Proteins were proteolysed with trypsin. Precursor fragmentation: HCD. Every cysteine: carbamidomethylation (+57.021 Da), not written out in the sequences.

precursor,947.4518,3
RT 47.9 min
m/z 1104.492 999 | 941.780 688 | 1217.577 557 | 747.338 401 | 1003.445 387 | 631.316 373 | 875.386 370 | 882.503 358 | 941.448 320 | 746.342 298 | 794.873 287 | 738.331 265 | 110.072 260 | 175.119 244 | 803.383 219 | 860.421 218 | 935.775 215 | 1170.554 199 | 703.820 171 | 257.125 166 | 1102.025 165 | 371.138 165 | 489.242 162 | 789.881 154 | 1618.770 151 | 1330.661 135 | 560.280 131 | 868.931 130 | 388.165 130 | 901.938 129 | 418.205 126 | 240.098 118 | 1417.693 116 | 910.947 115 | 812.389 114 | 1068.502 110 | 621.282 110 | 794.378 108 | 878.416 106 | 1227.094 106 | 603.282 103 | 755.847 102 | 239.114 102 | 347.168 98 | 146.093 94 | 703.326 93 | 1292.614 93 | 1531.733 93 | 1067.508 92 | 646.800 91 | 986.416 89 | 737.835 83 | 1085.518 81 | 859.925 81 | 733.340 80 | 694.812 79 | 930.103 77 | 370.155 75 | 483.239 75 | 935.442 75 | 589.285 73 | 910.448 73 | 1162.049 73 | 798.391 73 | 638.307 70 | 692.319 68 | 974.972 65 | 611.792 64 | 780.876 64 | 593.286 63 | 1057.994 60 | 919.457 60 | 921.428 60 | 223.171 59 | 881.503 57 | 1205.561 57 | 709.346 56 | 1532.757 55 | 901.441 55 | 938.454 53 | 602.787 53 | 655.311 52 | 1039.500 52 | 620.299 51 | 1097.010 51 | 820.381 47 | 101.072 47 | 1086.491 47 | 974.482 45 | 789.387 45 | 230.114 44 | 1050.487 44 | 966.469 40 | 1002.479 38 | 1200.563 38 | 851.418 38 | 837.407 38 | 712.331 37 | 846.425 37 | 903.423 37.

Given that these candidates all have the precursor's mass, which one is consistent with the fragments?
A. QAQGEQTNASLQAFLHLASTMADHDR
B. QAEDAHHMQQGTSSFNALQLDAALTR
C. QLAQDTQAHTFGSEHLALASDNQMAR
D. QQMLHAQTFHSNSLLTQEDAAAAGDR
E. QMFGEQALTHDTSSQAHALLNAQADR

Answer D: QQMLHAQTFHSNSLLTQEDAAAAGDR. A count of matched b and y ions gives 3 for A, 1 for B, 3 for C, 35 for D and 4 for E.

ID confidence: 99%
Fragment assignments: y1 = 175.119 | y3 = 347.168 | y4 = 418.205 | y5 = 489.242 | y6 = 560.280 | y7 = 631.316 | y8 = 746.342 | y9 = 875.386 | y10 = 1003.445 | y11 = 1104.492 | y12 = 1217.577 | y13 = 1330.661 | y14 = 1417.693 | y15 = 1531.733 | y16 = 1618.770 | y17²⁺ = 878.416 | y19²⁺ = 1002.479 | y21²⁺ = 1102.025 | y22²⁺ = 1170.554 | y23²⁺ = 1227.094 | y24²⁺ = 1292.614 | b2 = 257.125 | b3 = 388.165 | b5 = 638.307 | b6 = 709.346 | b7 = 837.407 | b8 = 938.454 | b9 = 1085.518 | b10²⁺ = 611.792 | b11²⁺ = 655.311 | b12²⁺ = 712.331 | b13²⁺ = 755.847 | b14²⁺ = 812.389 | b15²⁺ = 868.931 | b16²⁺ = 919.457 | y10-NH3 = 986.416 | y11-H2O = 1086.491 | y20-NH3²⁺ = 1057.994 | y22-NH3²⁺ = 1162.049 | b2-H2O = 239.114 | b2-NH3 = 240.098 | b3-H2O = 370.155 | b3-NH3 = 371.138 | b4-H2O = 483.239 | b5-H2O = 620.299 | b5-NH3 = 621.282 | b6-NH3 = 692.319 | b7-NH3 = 820.381 | b8-NH3 = 921.428 | b9-H2O = 1067.508 | b9-NH3 = 1068.502 | b10-NH3 = 1205.561 | b10-H2O²⁺ = 602.787 | b10-NH3²⁺ = 603.282 | b11-NH3²⁺ = 646.800 | b12-H2O²⁺ = 703.326 | b12-NH3²⁺ = 703.820 | b13-NH3²⁺ = 747.338 | b14-H2O²⁺ = 803.383 | b15-H2O²⁺ = 859.925 | b15-NH3²⁺ = 860.421 | b16-H2O²⁺ = 910.448 | b16-NH3²⁺ = 910.947 | b17-H2O²⁺ = 974.482 | b17-NH3²⁺ = 974.972 | b18-NH3²⁺ = 1039.500 | b19-NH3²⁺ = 1097.010 | a1 = 101.072 | precursor-H2O³⁺ = 941.448 | precursor-NH3³⁺ = 941.780 | int. QT = 230.114 | immonium H = 110.072